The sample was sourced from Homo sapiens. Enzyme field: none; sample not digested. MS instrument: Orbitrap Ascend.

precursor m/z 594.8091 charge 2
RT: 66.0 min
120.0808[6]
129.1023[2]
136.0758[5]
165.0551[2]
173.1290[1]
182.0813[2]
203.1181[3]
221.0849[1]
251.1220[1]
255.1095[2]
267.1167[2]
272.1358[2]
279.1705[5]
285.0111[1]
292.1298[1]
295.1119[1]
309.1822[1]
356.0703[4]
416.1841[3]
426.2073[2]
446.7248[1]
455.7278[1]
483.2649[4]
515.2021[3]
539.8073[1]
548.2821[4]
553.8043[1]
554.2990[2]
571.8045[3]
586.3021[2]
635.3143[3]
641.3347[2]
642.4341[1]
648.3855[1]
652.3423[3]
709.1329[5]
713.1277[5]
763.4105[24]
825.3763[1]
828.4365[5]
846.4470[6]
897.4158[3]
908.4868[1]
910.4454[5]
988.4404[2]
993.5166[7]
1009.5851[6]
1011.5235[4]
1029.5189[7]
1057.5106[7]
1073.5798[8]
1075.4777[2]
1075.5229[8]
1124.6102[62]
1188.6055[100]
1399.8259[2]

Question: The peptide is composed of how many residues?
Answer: 9 residues.

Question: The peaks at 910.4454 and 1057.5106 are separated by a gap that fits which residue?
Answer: Gap: 147.0652 | Match: phenylalanine (F) | Residue mass: 147.0684

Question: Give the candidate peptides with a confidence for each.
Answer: {"DRYISKM(+15.99)FL": "99%"}

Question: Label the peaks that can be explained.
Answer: immonium F = 120.08, immonium Y = 136.08, b2-NH3 = 255.11, b2 = 272.14, y2 = 279.17, y3 = 426.21, b7-H2O++ = 446.72, b7++ = 455.73, b4 = 548.28, y4 = 554.30, prec-NH3++ = 586.30, b5 = 635.31, y5 = 641.33, b6 = 763.41, b7-CH4SO = 846.45, b7 = 910.45, b8-CH4SO = 993.52, y8-CH4SO = 1009.59, a8 = 1029.52, b8 = 1057.51, y8 = 1073.58, prec = 1188.61